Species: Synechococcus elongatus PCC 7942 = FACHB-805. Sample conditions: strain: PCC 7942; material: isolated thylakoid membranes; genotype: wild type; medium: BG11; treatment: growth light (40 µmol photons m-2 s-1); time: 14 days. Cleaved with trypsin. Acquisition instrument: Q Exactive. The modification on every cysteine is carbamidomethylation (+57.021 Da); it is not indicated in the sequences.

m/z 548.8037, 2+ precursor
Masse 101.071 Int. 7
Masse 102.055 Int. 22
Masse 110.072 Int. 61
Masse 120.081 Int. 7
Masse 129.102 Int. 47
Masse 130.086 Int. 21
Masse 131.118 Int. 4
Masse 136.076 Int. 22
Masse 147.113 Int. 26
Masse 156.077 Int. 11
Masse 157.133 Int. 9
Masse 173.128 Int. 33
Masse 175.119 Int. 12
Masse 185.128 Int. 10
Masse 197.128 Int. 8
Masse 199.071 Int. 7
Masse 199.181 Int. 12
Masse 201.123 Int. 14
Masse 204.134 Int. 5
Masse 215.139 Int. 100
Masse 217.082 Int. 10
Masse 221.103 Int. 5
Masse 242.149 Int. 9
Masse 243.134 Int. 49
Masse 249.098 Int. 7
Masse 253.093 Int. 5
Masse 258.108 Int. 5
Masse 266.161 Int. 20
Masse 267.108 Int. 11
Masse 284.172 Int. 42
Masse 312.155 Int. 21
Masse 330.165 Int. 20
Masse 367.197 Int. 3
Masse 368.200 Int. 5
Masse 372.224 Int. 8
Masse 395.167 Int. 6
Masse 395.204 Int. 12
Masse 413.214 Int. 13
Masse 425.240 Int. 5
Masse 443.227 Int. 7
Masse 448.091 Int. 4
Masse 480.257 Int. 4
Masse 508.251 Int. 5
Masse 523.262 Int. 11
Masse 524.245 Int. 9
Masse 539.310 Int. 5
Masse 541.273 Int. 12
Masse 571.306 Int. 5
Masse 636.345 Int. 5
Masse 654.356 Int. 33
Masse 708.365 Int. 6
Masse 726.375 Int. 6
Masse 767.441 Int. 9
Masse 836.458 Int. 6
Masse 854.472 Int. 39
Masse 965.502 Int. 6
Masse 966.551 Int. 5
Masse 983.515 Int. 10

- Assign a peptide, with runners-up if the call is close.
  LESILQEHK (confidence 0.99)

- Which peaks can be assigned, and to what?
  147.113: y1, 284.172: y2, 413.214: y3, 541.273: y4, 654.356: y5, 767.441: y6, 854.472: y7, 983.515: y8, 243.134: b2, 330.165: b3, 129.102: y1-H2O, 130.086: y1-NH3, 266.161: y2-H2O, 395.204: y3-H2O, 523.262: y4-H2O, 524.245: y4-NH3, 636.345: y5-H2O, 836.458: y7-H2O, 965.502: y8-H2O, 312.155: b3-H2O, 425.240: b4-H2O, 215.139: a2, 173.128: internal SI-CO, 199.071: internal ES-H2O, 201.123: internal SI, 217.082: internal ES, 242.149: internal LQ, 249.098: internal EH-H2O, 258.108: internal QE, 267.108: internal EH, 395.167: internal QEH, 508.251: internal LQEH, 101.071: imm. Q, 102.055: imm. E, 110.072: imm. H